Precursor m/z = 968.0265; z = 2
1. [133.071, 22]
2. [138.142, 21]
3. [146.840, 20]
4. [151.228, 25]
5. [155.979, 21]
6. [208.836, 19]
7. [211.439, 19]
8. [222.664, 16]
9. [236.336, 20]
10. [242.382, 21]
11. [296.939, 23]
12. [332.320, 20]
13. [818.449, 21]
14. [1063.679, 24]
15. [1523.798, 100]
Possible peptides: {"LGAGIPIASYIGPEINGHR": "tentative"}
Neutral mass: 1934.038 Da
Annotated peaks:
ion	m/z
y14	1523.798

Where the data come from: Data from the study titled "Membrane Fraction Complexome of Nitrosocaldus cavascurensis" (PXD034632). The biological source of the sample is Candidatus Nitrosocaldus cavascurensis. The sample: material: cell membrane fraction; medium: freshwater medium with 1 mM ammonium chloride and 1 mM pyruvate; setting: bioreactor batch culture at 68 °C, pH 7.0; extract: n-dodecyl-beta-D-maltoside solubilized membrane proteins, blue-native PAGE gel bands. The protease here was trypsin. Acquisition was done on Q Exactive HF. These are deconvoluted peaks, so an ion of higher charge, the precursor included, can appear at its 1+ m/z.